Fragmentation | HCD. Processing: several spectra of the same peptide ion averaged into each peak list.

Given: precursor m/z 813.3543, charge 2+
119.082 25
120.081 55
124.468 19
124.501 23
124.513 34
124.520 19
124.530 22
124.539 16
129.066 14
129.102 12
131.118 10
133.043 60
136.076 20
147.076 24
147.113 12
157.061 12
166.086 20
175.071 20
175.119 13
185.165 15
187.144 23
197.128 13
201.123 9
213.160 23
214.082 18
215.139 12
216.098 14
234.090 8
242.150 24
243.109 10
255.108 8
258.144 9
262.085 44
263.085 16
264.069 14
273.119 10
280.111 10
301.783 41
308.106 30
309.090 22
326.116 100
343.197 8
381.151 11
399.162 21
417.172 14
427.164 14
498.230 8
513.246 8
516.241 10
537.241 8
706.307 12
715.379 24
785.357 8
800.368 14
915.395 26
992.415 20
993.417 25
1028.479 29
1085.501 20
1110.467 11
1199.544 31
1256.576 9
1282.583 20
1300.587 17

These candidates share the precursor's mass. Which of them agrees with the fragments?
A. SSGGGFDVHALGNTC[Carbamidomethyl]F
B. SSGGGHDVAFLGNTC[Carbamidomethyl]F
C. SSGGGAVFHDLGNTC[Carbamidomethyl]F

Option: C; peptide: SSGGGAVFHDLGNTC[Carbamidomethyl]F.

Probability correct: 0.99
Peaks accounted for: y1+ = 166.086 | y2+ = 326.116 | y3+ = 427.164 | y9+ = 1110.467 | b2+ = 175.071 | b6+ = 417.172 | b7+ = 516.241 | b9+ = 800.368 | b10+ = 915.395 | b11+ = 1028.479 | b12+ = 1085.501 | b13+ = 1199.544 | b14+ = 1300.587 | y2-H2O+ = 308.106 | b2-H2O+ = 157.061 | b3-H2O+ = 214.082 | b6-H2O+ = 399.162 | b7-H2O+ = 498.230 | b14-H2O+ = 1282.583 | a2+ = 147.076 | internal GGGA = 243.109 | internal GNT-H2O = 255.108 | internal GNT = 273.119 | internal FHDL = 513.246 | imm F = 120.081 | imm C(cam) = 133.043